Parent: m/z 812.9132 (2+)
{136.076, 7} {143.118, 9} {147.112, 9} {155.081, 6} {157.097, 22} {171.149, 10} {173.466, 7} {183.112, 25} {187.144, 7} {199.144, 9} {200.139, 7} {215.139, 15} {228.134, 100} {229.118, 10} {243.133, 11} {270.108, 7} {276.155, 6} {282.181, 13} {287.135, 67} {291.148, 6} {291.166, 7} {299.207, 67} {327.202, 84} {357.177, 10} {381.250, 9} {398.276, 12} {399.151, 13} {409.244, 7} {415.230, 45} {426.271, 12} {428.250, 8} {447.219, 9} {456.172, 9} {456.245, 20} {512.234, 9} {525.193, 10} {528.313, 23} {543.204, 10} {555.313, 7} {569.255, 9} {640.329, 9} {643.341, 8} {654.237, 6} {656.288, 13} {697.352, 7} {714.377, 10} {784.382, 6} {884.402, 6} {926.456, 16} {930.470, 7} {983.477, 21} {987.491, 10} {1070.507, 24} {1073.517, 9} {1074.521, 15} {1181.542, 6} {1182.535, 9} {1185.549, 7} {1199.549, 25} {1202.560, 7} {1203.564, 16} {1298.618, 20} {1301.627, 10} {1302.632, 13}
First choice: VGAVVESGPDADIKPGN, very high
Modifications: none | Theoretical neutral mass: 1623.8104 Da | Cleavages seen: 12 of 16 | Peptide ends: one end was not made by the enzyme | Order taken from the database: V1-G2, P9-D10, P15-N17
Matched peaks:
{136.076, 7}(n/a) {143.118, 9}(n/a) {147.112, 9}(n/a) {155.081, 6}(GP internal) {157.097, 22}(b2) {171.149, 10}(VV-CO internal) {173.466, 7}(n/a) {183.112, 25}(n/a) {187.144, 7}(n/a) {199.144, 9}(VV internal) {200.139, 7}(a3) {215.139, 15}(n/a) {228.134, 100}(b3) {229.118, 10}(VE internal) {243.133, 11}(n/a) {270.108, 7}(y3-NH3) {276.155, 6}(n/a) {282.181, 13}(n/a) {287.135, 67}(y3) {291.148, 6}(n/a) {291.166, 7}(n/a) {299.207, 67}(a4) {327.202, 84}(b4) {357.177, 10}(n/a) {381.250, 9}(n/a) {398.276, 12}(a5) {399.151, 13}(PDAD internal) {409.244, 7}(n/a) {415.230, 45}(y4) {426.271, 12}(b5) {428.250, 8}(ADIK internal) {447.219, 9}(n/a) {456.172, 9}(n/a) {456.245, 20}(n/a) {512.234, 9}(PDADI internal) {525.193, 10}(n/a) {528.313, 23}(y5) {543.204, 10}(n/a) {555.313, 7}(b6) {569.255, 9}(n/a) {640.329, 9}(PDADIK internal) {643.341, 8}(y6) {654.237, 6}(n/a) {656.288, 13}(n/a) {697.352, 7}(y7-NH3) {714.377, 10}(y7) {784.382, 6}(n/a) {884.402, 6}(n/a) {926.456, 16}(y9) {930.470, 7}(n/a) {983.477, 21}(y10) {987.491, 10}(n/a) {1070.507, 24}(y11) {1073.517, 9}(n/a) {1074.521, 15}(n/a) {1181.542, 6}(y12-H2O) {1182.535, 9}(y12-NH3) {1185.549, 7}(n/a) {1199.549, 25}(y12) {1202.560, 7}(n/a) {1203.564, 16}(n/a) {1298.618, 20}(y13) {1301.627, 10}(n/a) {1302.632, 13}(n/a)

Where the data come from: Proteins were cut into peptides with trypsin. The fragmentation method was HCD, and the measurements were made on Orbitrap Fusion.